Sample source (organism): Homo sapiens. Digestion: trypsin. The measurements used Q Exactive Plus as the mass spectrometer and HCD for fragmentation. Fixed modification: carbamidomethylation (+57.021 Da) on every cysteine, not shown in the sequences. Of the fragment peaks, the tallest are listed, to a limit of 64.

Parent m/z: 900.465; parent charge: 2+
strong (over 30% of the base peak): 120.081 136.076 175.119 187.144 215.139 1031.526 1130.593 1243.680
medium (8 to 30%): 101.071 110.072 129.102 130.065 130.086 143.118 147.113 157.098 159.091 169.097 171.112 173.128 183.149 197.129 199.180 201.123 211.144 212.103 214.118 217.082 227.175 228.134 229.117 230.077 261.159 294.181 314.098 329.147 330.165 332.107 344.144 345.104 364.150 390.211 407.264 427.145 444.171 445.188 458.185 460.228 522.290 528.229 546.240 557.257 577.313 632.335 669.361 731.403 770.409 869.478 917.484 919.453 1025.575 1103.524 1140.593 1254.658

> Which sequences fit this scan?
VNDDIIVNWVNETLR
Assignment confidence: very strong, 99%
Competing matches: n/a

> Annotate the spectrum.
imm. W	159.091
y1	175.119
b2	214.118
b3	329.147
internal DDI	344.144
internal NDD	345.104
b4-NH3	427.145
b4	444.171
internal NDDI	458.185
b5	557.257
y5	632.335
y6	731.403
y7	917.484
y8	1031.526
y9	1130.593
y10	1243.680

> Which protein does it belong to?
Plastin-2 (LCP1, P13796), residues 516 to 530.